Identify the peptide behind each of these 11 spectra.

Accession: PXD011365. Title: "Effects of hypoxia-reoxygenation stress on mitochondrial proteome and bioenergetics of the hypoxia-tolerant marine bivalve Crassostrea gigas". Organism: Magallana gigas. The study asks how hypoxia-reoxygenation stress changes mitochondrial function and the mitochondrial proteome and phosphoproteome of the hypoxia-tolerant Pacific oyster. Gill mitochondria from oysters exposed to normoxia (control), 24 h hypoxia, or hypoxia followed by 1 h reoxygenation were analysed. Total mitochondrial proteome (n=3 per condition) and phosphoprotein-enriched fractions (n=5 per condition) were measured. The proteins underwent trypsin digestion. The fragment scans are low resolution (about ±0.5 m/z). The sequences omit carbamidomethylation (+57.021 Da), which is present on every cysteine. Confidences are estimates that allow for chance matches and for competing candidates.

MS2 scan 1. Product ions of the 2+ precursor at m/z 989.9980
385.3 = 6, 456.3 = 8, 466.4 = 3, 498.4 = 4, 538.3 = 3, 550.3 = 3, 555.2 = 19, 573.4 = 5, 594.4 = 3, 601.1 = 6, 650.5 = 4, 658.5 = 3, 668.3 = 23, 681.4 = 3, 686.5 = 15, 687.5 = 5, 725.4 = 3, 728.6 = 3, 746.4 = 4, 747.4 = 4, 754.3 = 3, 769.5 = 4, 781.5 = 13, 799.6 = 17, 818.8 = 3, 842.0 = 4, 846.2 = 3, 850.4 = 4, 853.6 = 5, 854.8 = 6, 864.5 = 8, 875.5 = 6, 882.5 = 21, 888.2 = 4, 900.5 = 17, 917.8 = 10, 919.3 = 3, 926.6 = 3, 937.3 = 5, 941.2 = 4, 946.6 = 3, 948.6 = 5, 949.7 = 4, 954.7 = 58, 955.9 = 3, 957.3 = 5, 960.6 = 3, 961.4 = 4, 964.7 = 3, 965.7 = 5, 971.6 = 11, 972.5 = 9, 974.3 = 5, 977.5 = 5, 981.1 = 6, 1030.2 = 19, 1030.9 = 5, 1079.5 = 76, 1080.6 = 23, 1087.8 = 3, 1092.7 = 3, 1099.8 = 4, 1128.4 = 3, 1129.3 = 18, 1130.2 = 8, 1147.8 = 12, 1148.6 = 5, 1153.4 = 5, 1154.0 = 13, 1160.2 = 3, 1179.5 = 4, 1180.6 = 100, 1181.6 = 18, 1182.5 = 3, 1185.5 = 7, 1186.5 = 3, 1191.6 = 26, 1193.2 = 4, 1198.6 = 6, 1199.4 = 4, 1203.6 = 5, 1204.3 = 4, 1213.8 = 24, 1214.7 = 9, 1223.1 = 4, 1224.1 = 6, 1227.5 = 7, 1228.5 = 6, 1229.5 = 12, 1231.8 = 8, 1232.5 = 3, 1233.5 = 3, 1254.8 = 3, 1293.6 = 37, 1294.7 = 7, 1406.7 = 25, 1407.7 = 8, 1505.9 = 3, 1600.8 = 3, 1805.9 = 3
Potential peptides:
#1 SLSDAVIITPEQMSQGFR	confident, 99%
Precursor error: -0.8 ppm; Observed mass: 1977.981 Da
Fragment matches: b(4)-H2O (385.3); b(5)-H2O (456.3); b(6)-H2O (555.2); b(6) (573.4); y(5) (594.4); a(7) (658.5); b(7)-H2O (668.3); b(7) (686.5); b(7) iso1 (687.5); y(6) (725.4); b(8)-H2O (781.5); b(8) (799.6); b(9)-H2O (882.5); b(9) (900.5); y(9) (1079.5); y(9) iso1 (1080.6); y(10) (1180.6); y(10) iso1 (1181.6); b(12) (1254.8); y(11) (1293.6); y(11) iso1 (1294.7); y(12) (1406.7); y(12) iso1 (1407.7); y(13) (1505.9); b(15) (1600.8)

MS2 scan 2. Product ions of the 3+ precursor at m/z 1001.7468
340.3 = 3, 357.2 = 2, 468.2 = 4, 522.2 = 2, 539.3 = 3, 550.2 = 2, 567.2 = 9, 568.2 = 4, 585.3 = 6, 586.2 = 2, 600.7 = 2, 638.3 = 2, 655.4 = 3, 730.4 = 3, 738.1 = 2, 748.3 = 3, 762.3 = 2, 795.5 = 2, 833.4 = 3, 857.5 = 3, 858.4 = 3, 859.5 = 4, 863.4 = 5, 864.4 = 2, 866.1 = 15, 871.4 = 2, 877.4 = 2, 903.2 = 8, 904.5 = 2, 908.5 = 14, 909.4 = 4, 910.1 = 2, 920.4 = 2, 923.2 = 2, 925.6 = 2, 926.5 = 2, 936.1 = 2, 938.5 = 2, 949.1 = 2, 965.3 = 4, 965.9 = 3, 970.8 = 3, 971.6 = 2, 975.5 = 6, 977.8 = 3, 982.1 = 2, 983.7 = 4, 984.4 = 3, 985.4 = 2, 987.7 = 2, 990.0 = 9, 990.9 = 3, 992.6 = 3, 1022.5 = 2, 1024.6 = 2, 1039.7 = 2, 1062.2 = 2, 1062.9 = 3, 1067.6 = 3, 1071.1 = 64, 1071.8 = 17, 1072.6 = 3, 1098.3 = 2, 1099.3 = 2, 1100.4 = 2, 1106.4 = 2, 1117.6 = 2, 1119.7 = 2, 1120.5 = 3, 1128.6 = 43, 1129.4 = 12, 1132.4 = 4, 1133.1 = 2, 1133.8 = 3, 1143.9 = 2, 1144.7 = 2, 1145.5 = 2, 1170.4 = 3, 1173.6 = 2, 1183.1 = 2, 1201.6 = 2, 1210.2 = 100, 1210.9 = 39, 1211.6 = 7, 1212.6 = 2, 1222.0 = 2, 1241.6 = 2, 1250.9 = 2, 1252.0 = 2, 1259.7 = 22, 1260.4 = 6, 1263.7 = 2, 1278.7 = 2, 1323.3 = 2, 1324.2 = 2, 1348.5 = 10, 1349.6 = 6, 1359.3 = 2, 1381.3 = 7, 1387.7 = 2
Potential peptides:
#1 ELDQVYDPNNPEDDMEERYEEMSR	confident, 99%
Precursor error: +0.1 ppm; Observed mass: 3002.219 Da
Fragment matches: b(4)-H2O (468.2); b(5)-H2O (567.2); b(5) (585.3); b(5) iso1 (586.2); b(6)-H2O (730.4); b(6) (748.3); b(7) (863.4); b(7) iso1 (864.4); y(14)²⁺ (908.5); y(16)²⁺ (1022.5); y(17)²⁺ (1071.1); y(8) (1099.3); y(8) iso1 (1100.4); y(18)²⁺ (1128.6); y(19)²⁺ (1210.2); y(20)²⁺ (1259.7)

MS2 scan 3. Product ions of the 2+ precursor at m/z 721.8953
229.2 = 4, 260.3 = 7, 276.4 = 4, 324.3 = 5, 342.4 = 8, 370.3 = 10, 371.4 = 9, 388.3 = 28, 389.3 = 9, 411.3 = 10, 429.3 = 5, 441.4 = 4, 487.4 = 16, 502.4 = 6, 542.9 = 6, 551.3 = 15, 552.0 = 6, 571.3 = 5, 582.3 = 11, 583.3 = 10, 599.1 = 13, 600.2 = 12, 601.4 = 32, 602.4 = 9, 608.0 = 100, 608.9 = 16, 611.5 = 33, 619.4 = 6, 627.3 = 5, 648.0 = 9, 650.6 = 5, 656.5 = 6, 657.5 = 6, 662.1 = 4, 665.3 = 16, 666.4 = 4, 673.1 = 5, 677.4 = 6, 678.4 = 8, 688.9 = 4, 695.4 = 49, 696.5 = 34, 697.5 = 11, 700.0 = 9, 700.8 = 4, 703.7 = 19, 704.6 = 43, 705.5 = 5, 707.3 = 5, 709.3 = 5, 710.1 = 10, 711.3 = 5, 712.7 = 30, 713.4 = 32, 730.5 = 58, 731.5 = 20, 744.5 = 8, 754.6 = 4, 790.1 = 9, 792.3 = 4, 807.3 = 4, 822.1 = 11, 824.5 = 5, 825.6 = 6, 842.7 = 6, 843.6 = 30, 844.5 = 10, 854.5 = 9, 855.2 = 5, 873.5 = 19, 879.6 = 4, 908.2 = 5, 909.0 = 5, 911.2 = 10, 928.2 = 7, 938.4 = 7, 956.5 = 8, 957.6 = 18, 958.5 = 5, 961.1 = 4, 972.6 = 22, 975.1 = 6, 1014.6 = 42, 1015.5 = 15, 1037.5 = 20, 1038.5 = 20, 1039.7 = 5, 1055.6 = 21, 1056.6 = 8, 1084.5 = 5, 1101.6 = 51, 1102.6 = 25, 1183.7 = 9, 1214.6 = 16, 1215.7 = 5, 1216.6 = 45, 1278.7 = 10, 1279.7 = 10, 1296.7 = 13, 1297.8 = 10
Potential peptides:
#1 EVLSGNIENVQIK	confident, 99%
Precursor error: -1.1 ppm; Observed mass: 1441.776 Da
Fragment matches: b(2) (229.2); y(2) (260.3); b(3)-H2O (324.3); b(3) (342.4); y(3)-H2O (370.3); y(3) (388.3); y(3) iso1 (389.3); b(4)-H2O (411.3); b(4) (429.3); y(4) (487.4); y(10)²⁺ (551.3); b(6)-H2O (582.3); y(5) (601.4); y(5) iso1 (602.4); y(11)²⁺ (608.0); b(7)-H2O (695.4); y(6) (730.5); y(6) iso1 (731.5); b(8)-H2O (824.5); y(7) (843.6); y(7) iso1 (844.5); b(9)-H2O (938.4); b(9) (956.5); y(8) (957.6); y(8) iso1 (958.5); y(9) (1014.6); y(9) iso1 (1015.5); b(10)-H2O (1037.5); b(10) (1055.6); b(10) iso1 (1056.6); y(10)-NH3 (1084.5); y(10) (1101.6); y(10) iso1 (1102.6); b(11) (1183.7); y(11) (1214.6); y(11) iso1 (1215.7); b(12)-H2O (1278.7); b(12) (1296.7); b(12) iso1 (1297.8)

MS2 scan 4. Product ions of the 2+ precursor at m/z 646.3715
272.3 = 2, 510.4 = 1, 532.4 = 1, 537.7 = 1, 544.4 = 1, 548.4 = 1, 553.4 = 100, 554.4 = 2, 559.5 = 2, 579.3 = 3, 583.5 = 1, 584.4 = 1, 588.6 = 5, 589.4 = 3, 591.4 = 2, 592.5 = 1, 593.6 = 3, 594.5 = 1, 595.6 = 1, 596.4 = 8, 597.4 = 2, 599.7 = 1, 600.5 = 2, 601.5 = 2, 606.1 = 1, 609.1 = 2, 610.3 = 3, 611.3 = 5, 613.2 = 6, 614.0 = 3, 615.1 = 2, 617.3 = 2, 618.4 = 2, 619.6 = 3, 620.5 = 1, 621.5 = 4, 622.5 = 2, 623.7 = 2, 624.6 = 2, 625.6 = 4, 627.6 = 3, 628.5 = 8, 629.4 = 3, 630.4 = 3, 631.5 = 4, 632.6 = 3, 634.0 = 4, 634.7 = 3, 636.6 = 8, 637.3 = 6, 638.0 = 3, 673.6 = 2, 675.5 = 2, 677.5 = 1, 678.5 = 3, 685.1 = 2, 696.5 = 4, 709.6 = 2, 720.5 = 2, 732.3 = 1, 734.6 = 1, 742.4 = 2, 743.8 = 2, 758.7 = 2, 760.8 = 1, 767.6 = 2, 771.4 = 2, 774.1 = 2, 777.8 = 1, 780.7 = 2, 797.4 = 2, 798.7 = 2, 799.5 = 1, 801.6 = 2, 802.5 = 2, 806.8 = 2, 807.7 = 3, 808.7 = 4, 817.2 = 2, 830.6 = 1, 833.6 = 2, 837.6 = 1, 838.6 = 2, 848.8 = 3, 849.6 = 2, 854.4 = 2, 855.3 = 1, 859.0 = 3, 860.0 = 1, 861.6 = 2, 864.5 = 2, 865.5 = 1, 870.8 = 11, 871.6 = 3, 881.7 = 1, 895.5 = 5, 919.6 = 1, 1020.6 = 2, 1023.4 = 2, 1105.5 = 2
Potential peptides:
#1 SVPIGEIPNLPR	confident, 99%
Precursor error: -0.9 ppm; Observed mass: 1290.728 Da
Fragment matches: y(10)²⁺ (553.4); y(5)-NH3 (579.3); y(5) (596.4); y(5) iso1 (597.4); b(7)-H2O (678.5); b(7) (696.5); y(6) (709.6); y(7) (838.6); y(8) (895.5); b(10) (1020.6)

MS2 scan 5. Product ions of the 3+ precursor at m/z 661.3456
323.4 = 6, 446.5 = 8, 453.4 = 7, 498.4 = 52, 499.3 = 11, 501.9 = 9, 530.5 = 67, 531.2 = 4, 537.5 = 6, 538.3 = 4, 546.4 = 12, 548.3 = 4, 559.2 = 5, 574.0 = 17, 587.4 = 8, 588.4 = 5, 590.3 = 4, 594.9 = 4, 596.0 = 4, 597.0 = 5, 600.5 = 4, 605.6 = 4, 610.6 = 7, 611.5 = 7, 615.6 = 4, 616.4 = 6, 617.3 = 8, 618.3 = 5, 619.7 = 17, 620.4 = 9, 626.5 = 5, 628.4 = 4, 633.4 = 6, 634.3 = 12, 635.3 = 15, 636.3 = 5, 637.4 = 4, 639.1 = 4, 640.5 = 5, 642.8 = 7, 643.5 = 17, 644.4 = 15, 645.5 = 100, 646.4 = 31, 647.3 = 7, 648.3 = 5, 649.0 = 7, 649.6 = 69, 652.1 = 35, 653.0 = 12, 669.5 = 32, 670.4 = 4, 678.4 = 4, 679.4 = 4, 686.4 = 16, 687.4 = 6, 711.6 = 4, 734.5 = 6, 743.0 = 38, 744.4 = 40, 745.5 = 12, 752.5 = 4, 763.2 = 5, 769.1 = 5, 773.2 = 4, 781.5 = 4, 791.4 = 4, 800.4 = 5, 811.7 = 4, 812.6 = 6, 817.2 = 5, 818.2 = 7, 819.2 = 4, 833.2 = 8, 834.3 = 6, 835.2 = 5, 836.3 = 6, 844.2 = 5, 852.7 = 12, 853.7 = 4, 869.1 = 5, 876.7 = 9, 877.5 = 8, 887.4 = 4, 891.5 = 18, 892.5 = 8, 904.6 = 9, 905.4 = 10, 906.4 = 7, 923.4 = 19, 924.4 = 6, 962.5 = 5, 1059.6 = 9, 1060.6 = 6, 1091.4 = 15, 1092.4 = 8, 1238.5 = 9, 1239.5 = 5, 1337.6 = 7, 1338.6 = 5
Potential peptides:
#1 MFASTNPSSPAFVFPLLR	confident, 99%
Precursor error: +0.9 ppm; Observed mass: 1981.015 Da
Fragment matches: y(7)²⁺ (446.5); y(4) (498.4); y(4) iso1 (499.3); b(10)-H2O²⁺ (501.9); y(9)²⁺ (530.5); b(11)²⁺ (546.4); y(10)²⁺ (574.0); y(11)²⁺ (617.3); b(12)²⁺ (619.7); b(6)-H2O (634.3); b(6)-NH3 (635.3); b(6)-NH3 iso1 (636.3); y(5) (645.5); y(5) iso1 (646.4); b(6) (652.1); b(6) iso1 (653.0); b(13)²⁺ (669.5); b(14)²⁺ (743.0); y(6) (744.4); y(6) iso1 (745.5); b(15)²⁺ (791.4); b(8) (836.3); y(16)²⁺ (852.7); y(7) (891.5); y(7) iso1 (892.5); b(17)²⁺ (904.6); b(9)-H2O (905.4); b(9)-H2O iso1 (906.4); b(9) (923.4); b(9) iso1 (924.4); y(8) (962.5); y(9) (1059.6); y(9) iso1 (1060.6); b(11) (1091.4); b(11) iso1 (1092.4); b(12) (1238.5); b(12) iso1 (1239.5); b(13) (1337.6); b(13) iso1 (1338.6)

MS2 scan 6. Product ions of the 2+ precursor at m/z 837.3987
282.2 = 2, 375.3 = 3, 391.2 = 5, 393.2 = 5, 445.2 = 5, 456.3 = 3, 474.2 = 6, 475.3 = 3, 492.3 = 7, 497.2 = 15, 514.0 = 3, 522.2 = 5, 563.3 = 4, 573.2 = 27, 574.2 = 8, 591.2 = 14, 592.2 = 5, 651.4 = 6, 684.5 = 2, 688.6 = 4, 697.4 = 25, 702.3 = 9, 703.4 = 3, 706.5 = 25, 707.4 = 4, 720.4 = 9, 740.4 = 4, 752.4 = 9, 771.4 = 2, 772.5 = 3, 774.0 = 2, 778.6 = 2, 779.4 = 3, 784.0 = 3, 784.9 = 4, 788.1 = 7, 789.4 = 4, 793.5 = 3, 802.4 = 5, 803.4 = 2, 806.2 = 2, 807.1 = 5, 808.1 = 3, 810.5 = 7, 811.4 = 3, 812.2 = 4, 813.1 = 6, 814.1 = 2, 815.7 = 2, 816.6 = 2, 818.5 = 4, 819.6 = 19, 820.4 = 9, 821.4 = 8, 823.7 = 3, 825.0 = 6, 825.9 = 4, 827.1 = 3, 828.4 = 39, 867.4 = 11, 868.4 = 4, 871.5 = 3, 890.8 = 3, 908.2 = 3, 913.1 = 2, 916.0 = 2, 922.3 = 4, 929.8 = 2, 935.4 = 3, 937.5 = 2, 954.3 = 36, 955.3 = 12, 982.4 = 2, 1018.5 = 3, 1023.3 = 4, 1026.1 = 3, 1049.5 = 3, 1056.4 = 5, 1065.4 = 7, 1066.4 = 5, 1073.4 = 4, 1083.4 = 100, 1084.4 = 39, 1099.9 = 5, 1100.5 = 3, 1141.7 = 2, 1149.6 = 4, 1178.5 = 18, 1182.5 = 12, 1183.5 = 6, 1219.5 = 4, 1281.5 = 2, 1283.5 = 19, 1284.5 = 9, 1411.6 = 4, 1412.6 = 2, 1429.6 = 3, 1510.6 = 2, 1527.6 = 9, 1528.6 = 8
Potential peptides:
#1 VYQTVESDTEEFVK	confident, 99%
Precursor error: -0.2 ppm; Observed mass: 1672.783 Da
Fragment matches: b(3) (391.2); y(3) (393.2); b(4)-H2O (474.2); b(4) (492.3); y(4) (522.2); a(5) (563.3); b(5)-H2O (573.2); b(5) (591.2); b(5) iso1 (592.2); y(5) (651.4); y(12)-H2O²⁺ (697.4); b(6)-H2O (702.3); y(12)²⁺ (706.5); b(6) (720.4); y(6) (752.4); precursor-H2O²⁺ (828.4); y(7) (867.4); y(7) iso1 (868.4); b(8) (922.3); y(8) (954.3); y(8) iso1 (955.3); b(9) (1023.3); y(9)-H2O (1065.4); y(9) (1083.4); y(9) iso1 (1084.4); y(10) (1182.5); y(10) iso1 (1183.5); b(11) (1281.5); y(11) (1283.5); y(11) iso1 (1284.5); b(13)-NH3 (1510.6); b(13) (1527.6); b(13) iso1 (1528.6)

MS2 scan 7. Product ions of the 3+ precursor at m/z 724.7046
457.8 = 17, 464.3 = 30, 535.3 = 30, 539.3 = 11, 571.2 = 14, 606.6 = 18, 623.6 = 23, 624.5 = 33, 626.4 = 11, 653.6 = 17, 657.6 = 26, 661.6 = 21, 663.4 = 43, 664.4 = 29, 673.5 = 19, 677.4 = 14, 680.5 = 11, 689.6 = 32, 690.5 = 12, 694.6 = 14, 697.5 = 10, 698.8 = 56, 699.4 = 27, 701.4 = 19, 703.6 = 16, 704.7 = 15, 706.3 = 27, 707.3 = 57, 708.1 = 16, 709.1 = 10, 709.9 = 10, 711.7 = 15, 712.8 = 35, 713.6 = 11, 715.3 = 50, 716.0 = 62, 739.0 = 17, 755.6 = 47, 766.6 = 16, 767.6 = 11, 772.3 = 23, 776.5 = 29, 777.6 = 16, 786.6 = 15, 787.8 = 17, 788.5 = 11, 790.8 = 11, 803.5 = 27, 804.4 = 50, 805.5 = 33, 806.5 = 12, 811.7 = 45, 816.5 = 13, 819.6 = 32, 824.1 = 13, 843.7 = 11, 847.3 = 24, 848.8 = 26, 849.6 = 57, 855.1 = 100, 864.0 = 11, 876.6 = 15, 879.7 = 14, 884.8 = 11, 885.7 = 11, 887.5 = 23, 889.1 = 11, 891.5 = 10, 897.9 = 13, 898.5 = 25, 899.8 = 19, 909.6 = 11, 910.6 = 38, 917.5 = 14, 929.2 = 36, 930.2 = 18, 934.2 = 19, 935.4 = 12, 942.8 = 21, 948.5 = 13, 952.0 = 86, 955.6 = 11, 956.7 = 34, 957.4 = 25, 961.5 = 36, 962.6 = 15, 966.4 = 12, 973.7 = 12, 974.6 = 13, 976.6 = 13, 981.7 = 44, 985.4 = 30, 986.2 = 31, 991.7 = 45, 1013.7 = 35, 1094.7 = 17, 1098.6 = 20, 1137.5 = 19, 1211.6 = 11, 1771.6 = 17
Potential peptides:
#1 IFITSGDSNYINAIQAPGYK	confident, 99%
Precursor error: +1.0 ppm; Observed mass: 2171.092 Da
Fragment matches: y(4) (464.3); y(5) (535.3); b(11)²⁺ (606.6); y(6) or b(12)²⁺ (663.4); b(13)²⁺ (698.8); b(14)²⁺ (755.6); y(7) (776.5); b(8)-H2O (803.5); b(15)²⁺ (819.6); y(8) (847.3); y(16)²⁺ (849.6); b(16)²⁺ (855.1); b(9)-H2O (917.5); y(18)²⁺ (956.7); y(9) (961.5); y(9) iso1 (962.6); b(19)²⁺ (1013.7); b(10) (1098.6); b(11) (1211.6)

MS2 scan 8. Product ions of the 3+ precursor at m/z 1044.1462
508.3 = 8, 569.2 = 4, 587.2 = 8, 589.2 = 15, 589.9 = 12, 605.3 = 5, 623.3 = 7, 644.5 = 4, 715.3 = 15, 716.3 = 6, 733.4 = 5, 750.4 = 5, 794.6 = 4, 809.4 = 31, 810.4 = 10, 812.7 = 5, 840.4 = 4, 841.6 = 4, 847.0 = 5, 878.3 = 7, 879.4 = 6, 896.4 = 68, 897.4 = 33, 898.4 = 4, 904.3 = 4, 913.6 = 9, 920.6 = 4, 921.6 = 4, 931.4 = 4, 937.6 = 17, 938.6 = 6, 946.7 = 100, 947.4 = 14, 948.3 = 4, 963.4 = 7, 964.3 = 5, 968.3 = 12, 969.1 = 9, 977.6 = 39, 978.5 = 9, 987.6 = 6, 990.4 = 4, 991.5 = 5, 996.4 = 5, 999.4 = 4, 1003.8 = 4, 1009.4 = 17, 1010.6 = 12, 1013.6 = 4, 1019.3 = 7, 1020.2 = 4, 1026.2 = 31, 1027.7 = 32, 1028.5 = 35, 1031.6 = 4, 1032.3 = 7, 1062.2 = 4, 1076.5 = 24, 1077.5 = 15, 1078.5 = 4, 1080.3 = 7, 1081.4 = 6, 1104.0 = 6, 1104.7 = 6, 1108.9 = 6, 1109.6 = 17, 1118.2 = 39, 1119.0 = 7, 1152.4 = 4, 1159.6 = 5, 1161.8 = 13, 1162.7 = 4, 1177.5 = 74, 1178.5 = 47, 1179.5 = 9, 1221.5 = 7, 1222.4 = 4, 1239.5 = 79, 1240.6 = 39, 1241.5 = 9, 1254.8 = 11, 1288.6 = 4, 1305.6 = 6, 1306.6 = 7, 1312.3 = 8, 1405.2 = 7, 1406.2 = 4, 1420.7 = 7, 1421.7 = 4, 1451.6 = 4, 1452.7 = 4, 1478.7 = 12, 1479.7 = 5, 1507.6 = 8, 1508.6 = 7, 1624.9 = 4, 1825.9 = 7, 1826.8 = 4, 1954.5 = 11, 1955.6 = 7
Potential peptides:
#1 KSELFQDDIYPDTASDQPAISGEDWFR	confident, 99%
Precursor error: -1.1 ppm; Observed mass: 3129.417 Da
Fragment matches: y(3) (508.3); b(5)-H2O (587.2); y(10)²⁺ (589.2); b(5) (605.3); y(4) (623.3); b(6)-H2O (715.3); b(6) (733.4); y(6) (809.4); y(6) iso1 (810.4); y(15)²⁺ (840.4); y(7)-H2O (878.3); y(7) (896.4); y(7) iso1 (897.4); b(16)²⁺ (913.6); y(17)-H2O²⁺ (937.6); y(17)²⁺ (946.7); b(8) (963.4); b(8) iso1 (964.3); b(17)-H2O²⁺ (968.3); b(17)²⁺ (977.6); y(8)-H2O (991.5); y(8) (1009.4); y(8) iso1 (1010.6); b(18)²⁺ (1026.2); y(18)²⁺ (1027.7); b(9) (1076.5); b(9) iso1 (1077.5); b(20)²⁺ (1118.2); y(10)-H2O (1159.6); b(21)²⁺ (1161.8); y(10) (1177.5); y(10) iso1 (1178.5); b(10)-H2O (1221.5); b(10)-H2O iso1 (1222.4); b(10) (1239.5); b(10) iso1 (1240.6); b(23)²⁺ (1254.8); y(11)-NH3 (1288.6); y(11) (1305.6); b(24)²⁺ (1312.3); b(25)²⁺ (1405.2); y(12) (1420.7); y(12) iso1 (1421.7); b(12) (1451.6); b(12) iso1 (1452.7); b(26)²⁺ (1478.7); y(13) (1507.6); y(13) iso1 (1508.6); b(16) (1825.9); b(16) iso1 (1826.8)

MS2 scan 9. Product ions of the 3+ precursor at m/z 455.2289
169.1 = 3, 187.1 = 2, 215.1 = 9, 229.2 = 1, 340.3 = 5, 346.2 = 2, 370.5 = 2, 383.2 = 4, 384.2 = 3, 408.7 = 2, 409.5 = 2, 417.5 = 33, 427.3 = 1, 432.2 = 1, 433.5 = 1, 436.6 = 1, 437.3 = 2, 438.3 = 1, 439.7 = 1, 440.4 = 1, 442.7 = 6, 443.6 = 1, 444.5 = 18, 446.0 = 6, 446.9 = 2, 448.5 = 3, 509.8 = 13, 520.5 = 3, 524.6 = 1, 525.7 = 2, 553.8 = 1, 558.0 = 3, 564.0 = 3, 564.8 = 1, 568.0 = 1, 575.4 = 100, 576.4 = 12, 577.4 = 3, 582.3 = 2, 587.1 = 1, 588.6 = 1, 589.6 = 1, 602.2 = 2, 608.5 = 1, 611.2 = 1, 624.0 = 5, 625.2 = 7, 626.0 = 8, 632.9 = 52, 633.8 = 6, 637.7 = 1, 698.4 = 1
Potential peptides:
#1 VDMMAAVDEVRK	fairly confident, 90%
Precursor error: +1.0 ppm; Observed mass: 1362.665 Da
Fragment matches: a(2) (187.1); b(2) (215.1); b(8)²⁺ (417.5); y(8)²⁺ (444.5); y(9)²⁺ (509.8); y(10)²⁺ (575.4); y(11)²⁺ (632.9)

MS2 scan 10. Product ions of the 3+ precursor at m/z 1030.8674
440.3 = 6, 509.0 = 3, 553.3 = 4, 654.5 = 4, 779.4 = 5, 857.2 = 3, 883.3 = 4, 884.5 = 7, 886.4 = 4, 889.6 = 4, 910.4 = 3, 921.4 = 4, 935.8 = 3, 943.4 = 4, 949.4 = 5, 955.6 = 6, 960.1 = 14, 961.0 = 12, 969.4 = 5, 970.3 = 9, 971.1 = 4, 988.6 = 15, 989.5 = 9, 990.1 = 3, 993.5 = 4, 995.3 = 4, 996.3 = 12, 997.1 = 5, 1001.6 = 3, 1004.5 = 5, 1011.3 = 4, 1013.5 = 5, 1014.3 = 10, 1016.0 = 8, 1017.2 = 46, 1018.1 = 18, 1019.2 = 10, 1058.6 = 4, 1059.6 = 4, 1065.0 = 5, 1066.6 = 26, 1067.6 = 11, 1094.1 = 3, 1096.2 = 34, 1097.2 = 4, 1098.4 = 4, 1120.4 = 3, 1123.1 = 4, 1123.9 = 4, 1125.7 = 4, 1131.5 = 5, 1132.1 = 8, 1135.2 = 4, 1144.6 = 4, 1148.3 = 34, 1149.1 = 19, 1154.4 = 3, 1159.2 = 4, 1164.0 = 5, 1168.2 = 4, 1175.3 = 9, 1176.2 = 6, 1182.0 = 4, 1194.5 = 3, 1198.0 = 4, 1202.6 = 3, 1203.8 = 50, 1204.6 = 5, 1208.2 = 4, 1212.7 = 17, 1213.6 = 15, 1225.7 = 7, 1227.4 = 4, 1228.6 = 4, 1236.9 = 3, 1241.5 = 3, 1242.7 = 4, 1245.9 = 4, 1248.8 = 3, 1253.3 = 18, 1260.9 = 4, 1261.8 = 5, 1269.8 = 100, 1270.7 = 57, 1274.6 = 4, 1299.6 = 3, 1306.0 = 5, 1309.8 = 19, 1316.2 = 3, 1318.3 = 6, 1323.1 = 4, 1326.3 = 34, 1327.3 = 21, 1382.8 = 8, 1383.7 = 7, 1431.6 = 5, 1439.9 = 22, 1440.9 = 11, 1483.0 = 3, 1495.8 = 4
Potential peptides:
#1 LVNLINEYVGGFVENINHDNLNYSVLK	confident, 99%
Precursor error: -0.6 ppm; Protein: Vacuolar protein sorting-associated protein 13A (CGI_10013785, K1Q826); Taxon: Magallana gigas; Observed mass: 3089.580 Da
Fragment matches: b(4) (440.3); b(5) (553.3); y(16)²⁺ (960.1); y(17)²⁺ (988.6); y(18)²⁺ (1017.2); b(9) (1058.6); y(19)²⁺ (1066.6); y(20)²⁺ (1148.3); y(10) (1202.6); y(21)-H2O²⁺ (1203.8); y(21)²⁺ (1212.7); y(22)²⁺ (1269.8); y(23)²⁺ (1326.3); y(24)²⁺ (1382.8); y(25)²⁺ (1439.9)

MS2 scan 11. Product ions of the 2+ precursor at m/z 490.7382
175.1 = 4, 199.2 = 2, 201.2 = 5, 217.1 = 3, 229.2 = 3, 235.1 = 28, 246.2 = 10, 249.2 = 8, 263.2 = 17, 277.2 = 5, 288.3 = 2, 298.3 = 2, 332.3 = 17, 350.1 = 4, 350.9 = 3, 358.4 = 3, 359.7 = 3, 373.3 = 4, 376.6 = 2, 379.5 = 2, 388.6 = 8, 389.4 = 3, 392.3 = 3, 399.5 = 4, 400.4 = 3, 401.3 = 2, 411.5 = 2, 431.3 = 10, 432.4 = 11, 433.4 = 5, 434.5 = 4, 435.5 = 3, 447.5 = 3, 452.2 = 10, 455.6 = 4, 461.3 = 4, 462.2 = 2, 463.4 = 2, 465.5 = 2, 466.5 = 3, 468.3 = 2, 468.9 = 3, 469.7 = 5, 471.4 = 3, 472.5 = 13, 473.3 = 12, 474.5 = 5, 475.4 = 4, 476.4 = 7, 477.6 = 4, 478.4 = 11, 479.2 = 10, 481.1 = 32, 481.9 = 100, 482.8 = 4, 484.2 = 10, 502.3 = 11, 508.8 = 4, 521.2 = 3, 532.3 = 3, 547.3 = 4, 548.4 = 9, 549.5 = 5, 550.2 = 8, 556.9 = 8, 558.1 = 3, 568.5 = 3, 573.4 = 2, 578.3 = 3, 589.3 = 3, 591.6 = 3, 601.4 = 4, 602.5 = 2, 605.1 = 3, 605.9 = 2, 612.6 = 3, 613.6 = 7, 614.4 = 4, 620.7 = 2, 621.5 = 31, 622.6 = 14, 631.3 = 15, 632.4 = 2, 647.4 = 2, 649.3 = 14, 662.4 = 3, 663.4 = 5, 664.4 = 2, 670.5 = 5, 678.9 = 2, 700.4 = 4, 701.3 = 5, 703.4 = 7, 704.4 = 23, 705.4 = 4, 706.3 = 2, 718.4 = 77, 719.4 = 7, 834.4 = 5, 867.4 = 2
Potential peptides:
#1 DFSEAVGQK	confident, 99%
Precursor error: +0.8 ppm; Observed mass: 979.462 Da
Fragment matches: a(2) (235.1); b(2) (263.2); y(3) (332.3); b(3) (350.1); y(4) (431.3); b(4)-H2O (461.3); b(4) (479.2); precursor-H2O²⁺ (481.9); y(5) (502.3); b(5)-H2O (532.3); b(5) (550.2); y(6) or b(6)-H2O (631.3); b(6) (649.3); y(7)-H2O (700.4); y(7)-NH3 (701.3); y(7) (718.4); y(7) iso1 (719.4); b(8) (834.4)